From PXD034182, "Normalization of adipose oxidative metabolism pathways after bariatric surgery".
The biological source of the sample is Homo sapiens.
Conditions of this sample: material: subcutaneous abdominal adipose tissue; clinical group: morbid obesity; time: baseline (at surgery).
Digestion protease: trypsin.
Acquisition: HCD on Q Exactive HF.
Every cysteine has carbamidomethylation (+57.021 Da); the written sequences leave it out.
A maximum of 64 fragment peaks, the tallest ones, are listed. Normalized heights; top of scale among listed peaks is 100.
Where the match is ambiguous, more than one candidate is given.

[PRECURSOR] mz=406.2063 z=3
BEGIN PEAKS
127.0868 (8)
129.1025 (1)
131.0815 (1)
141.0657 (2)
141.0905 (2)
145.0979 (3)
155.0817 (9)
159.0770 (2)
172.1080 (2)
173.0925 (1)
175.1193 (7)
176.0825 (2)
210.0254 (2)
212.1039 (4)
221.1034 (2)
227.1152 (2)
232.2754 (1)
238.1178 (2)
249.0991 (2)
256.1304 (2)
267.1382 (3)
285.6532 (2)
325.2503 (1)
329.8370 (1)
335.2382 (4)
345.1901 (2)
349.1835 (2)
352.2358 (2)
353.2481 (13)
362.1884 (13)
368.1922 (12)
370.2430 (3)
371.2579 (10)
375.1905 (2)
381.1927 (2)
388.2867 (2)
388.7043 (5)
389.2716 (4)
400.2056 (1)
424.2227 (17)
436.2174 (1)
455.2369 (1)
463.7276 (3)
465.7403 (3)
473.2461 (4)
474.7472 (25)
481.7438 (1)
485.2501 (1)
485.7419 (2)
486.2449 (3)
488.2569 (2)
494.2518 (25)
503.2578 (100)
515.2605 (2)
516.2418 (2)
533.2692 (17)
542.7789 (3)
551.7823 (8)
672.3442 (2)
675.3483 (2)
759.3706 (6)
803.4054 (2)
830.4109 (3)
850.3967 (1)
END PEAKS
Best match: GGPGTASRPSSSR, probability 0.99
PTMs: none
Molecular formula: C47H81N19O19
Intensity explained: 75%
Bond coverage: 10 of 12
Termini: one end was not made by the enzyme
Peak assignments: 175.12 -> y1; 349.18 -> y3; 436.22 -> y4; 533.27 -> y5; 267.14 -> y5^2+; 345.19 -> y6^2+; 388.70 -> y7^2+; 424.22 -> y8^2+; 474.75 -> y9^2+; 503.26 -> y10^2+; 551.78 -> y11^2+; 368.19 -> y11^3+; 212.10 -> b3; 515.26 -> y5-18; 516.24 -> y5-17; 672.34 -> y6-17; 759.37 -> y7-17; 830.41 -> y8-17; 465.74 -> y9-18^2+; 494.25 -> y10-18^2+; 542.78 -> y11-18^2+; 400.21 -> precursor-18^3+; 127.09 -> internal GP-28; 131.08 -> internal GT-28; 141.07 -> internal GT-18; 145.10 -> internal TA-28; 155.08 -> internal GP; 159.08 -> internal GT; 173.09 -> internal TA; 238.12 -> internal PGT-18; 256.13 -> internal PGT